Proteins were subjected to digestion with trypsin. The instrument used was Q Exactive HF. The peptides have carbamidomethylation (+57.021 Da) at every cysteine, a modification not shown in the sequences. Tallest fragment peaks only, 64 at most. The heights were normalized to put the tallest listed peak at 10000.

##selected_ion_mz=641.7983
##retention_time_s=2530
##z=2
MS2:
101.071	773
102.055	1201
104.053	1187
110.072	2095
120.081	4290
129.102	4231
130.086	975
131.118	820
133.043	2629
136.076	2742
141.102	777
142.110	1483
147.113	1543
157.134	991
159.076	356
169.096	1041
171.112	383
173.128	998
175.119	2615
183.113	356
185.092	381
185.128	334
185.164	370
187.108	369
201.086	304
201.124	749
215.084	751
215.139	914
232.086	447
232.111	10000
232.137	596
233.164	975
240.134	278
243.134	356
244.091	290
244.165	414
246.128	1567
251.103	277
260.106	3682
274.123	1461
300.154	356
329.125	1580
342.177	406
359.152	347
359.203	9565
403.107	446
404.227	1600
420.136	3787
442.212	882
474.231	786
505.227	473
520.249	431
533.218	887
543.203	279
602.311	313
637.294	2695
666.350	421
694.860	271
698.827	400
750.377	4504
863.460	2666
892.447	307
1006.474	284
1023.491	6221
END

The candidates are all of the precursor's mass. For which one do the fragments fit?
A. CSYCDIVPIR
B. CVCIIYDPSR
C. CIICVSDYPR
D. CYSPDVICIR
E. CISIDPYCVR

The answer is B, CVCIIYDPSR. Matches (b and y ions) = 1 for A, 10 for B, 3 for C, 1 for D and 3 for E.

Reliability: 0.99
Peak assignments:
  133.043 a1
  136.076 imm Y
  175.119 y1
  185.092 int(PS)
  232.111 a2
  246.128 int(CI-CO)
  260.106 b2
  274.123 int(CI)
  342.177 y3-NH3
  359.203 y3
  420.136 b3
  474.231 y4
  505.227 a4
  533.218 b4
  637.294 y5
  750.377 y6
  863.460 y7
  1006.474 y8-NH3
  1023.491 y8